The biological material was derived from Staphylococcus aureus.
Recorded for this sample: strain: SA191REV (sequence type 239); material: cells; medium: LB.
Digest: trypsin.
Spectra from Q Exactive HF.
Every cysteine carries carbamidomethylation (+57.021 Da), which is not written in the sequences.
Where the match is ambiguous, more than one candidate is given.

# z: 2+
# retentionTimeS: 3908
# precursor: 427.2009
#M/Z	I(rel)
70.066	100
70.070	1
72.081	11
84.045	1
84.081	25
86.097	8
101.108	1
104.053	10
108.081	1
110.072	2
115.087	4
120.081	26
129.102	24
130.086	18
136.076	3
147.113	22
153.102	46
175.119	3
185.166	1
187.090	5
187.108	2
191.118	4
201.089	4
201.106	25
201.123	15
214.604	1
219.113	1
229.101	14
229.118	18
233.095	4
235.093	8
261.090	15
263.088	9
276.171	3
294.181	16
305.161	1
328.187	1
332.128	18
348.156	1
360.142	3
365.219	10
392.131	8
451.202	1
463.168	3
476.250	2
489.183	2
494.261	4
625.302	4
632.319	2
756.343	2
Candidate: MEAPMFK
Confidence: medium, 80%
Fragment assignments: 70.066 (immonium P), 120.081 (immonium F), 201.106 (PM-CO internal), 84.081 (immonium K-NH3), 129.102 (y(1)-H2O+), 147.113 (y(1)+), 130.086 (y(1)-NH3+), 332.128 (b(3)+), 294.181 (y(2)+), 261.090 (b(2)+), 229.101 (PM internal), 104.053 (immonium M), 233.095 (a(2)+), 201.089 (EA internal), 276.171 (y(2)-H2O+), 101.108 (immonium K), 84.045 (immonium E-H2O)